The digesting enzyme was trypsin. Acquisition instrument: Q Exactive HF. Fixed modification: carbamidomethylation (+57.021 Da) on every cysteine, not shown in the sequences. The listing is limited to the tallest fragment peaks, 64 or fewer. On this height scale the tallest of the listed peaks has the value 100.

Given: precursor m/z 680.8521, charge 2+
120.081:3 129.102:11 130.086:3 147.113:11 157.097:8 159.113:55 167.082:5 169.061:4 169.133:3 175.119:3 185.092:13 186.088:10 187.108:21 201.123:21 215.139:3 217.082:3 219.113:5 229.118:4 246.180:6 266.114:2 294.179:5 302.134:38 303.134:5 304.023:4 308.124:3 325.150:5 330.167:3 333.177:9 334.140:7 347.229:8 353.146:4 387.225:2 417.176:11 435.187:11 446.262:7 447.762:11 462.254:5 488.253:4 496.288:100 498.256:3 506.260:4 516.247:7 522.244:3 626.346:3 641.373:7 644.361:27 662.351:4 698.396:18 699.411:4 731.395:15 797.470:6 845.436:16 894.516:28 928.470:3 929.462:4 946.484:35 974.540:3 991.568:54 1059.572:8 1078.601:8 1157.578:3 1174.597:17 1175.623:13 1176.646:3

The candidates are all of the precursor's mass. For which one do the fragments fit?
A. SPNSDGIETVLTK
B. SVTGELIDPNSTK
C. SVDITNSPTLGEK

Which one? C, SVDITNSPTLGEK. The matched b and y ions number 2 for A, 3 for B and 11 for C.

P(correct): 99%
Annotation: 159.113 a2 | 302.134 b3 | 946.484 y9 | 644.361 y6 | 187.108 b2 | 1174.597 y11 | 845.436 y8 | 731.395 y7 | 129.102 y1-18 | 147.113 y1 | 333.177 y3 | 1059.572 y10 | 446.262 y4 | 929.462 y9-17 | 330.167 internal DIT | 498.256 b5-18 | 130.086 y1-17 | 626.346 y6-18 | 928.470 y9-18 | 1157.578 y11-17
Probable second peptide in the scan: ANPSPPVGPALGQR (2+), giving 175.119 y1 | 186.088 b2 | 641.373 y6 | 698.396 y7 | 894.516 y9 | 991.568 y10 | 1078.601 y11